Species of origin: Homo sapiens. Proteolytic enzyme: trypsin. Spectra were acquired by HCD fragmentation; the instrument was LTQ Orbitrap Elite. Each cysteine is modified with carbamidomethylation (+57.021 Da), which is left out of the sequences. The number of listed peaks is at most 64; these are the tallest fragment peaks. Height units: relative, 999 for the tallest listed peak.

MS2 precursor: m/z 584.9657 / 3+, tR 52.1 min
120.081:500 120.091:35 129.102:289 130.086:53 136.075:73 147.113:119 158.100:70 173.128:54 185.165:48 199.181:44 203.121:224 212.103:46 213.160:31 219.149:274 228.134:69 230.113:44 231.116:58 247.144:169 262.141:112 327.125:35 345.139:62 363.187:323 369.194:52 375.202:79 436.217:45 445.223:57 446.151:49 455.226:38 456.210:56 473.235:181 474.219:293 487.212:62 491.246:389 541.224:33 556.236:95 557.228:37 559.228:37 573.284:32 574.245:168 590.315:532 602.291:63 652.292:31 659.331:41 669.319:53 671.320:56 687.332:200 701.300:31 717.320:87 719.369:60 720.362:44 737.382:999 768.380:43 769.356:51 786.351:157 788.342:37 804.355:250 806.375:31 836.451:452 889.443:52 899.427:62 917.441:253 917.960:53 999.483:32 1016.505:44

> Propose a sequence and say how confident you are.
* MVKNEDSLVFVQTDK (almost certain)

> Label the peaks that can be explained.
147.113 y1 | 262.141 y2 | 363.187 y3 | 491.246 y4 | 590.315 y5 | 737.382 y6 | 369.194 y6²⁺ | 836.451 y7 | 231.116 b2 | 602.291 b5 | 717.320 b6 | 804.355 b7 | 917.441 b8 | 1016.505 b9 | 129.102 y1-H2O | 130.086 y1-NH3 | 473.235 y4-H2O | 474.219 y4-NH3 | 573.284 y5-NH3 | 719.369 y6-H2O | 720.362 y6-NH3 | 786.351 b7-H2O | 899.427 b8-H2O | 999.483 b9-NH3 | 203.121 a2 | 889.443 a8 | 185.165 int LV-CO | 212.103 int QT-H2O | 213.160 int LV | 219.149 int VF-CO | 228.134 int VQ | 230.113 int QT | 247.144 int VF | 345.139 int QTD | 375.202 int FVQ | 446.151 int NEDS | 487.212 int KNED | 120.081 imm. F

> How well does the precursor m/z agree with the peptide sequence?
m/z (calc) = 584.9661; error = -0.6 ppm.

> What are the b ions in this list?
b2, b5, b6, b7, b8 and b9.

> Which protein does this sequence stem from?
Alpha-2-macroglobulin (A2M, P01023), residues 121 to 135.

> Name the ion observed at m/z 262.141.
Ion: y2. m/z: 262.141. Corresponds to the last 2 residues (DK), charge 1+.